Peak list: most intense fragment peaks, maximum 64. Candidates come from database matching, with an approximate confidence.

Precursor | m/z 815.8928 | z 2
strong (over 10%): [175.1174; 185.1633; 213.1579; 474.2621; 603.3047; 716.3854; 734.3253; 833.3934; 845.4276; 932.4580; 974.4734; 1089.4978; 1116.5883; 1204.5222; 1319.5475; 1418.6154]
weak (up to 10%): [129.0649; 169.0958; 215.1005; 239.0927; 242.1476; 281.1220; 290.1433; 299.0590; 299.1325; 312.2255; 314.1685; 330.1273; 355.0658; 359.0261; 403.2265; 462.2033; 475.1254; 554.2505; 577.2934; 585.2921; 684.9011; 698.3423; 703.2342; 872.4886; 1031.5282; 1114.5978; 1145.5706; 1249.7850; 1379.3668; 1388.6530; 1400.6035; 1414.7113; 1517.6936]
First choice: IVVDDDEEIEALDR (very high)
Calculated mass: 1629.7734 Da; Order taken from the database: none
Annotation: 175.12 y1, 290.14 y2, 403.23 y3, 474.26 y4, 603.30 y5, 716.39 y6, 845.43 y7, 974.47 y8, 1089.50 y9, 1204.52 y10, 1319.55 y11, 1418.62 y12, 1517.69 y13, 213.16 b2, 312.23 b3, 585.29 y5-H2O, 1400.60 y12-H2O, 185.16 a2, 215.10 internal VD, 314.17 internal VVD, 330.13 internal VDD, 475.13 internal DDDE

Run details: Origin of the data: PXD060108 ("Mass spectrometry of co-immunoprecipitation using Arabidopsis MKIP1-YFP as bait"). Sample organism: Arabidopsis thaliana. Sample conditions: strain: Col-0; extract: anti-YFP co-immunoprecipitate. Proteolysis: trypsin. Data were collected on Q Exactive. Where isotope peaks gave a fragment's charge, it was converted to its singly charged m/z.